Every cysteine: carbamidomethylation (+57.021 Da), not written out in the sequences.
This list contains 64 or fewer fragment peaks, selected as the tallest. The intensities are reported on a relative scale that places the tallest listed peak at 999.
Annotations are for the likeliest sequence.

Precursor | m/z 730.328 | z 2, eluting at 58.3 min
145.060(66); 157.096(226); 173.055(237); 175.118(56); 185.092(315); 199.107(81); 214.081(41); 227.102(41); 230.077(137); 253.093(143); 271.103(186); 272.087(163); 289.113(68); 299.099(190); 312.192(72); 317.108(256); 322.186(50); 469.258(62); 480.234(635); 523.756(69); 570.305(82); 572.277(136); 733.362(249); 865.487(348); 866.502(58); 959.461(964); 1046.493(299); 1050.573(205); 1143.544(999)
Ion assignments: 175.118 y1 +R, 322.186 y2 +F, 469.258 y3 +F, 570.305 y4 +T, 733.362 y5 +Y, 959.461 y7 +PE, 480.234 y7++, 1046.493 y8 +S, 523.756 y8++, 1143.544 y9 +P, 572.277 y9++, 173.055 b2 +GD, 230.077 b3 +G, 317.108 b4 +S, 299.099 b4-H2O, 145.060 a2, 289.113 a4, 157.096 internal SP-CO, 185.092 internal SP, 199.107 internal PE-CO, 227.102 internal PE
Suggested sequence: GDGSPSPEYTFFR (confidence 0.99)
Modifications: none; Bond coverage: 10 of 12; From protein: Basal cell adhesion molecule (BCAM, A0A8C0RAP6); Location: 293-305; Taxon: Canis lupus; Neutral mass: 1458.641 Da

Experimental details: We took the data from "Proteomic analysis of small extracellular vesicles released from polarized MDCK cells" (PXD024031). Organism(s): Canis lupus familiaris. Sample details: strain: MDCK; material: small extracellular vesicles (100,000 g pellet) from conditioned medium; medium: culture medium without fetal bovine serum. The peptides come from proteins digested with trypsin. Spectra from Q Exactive.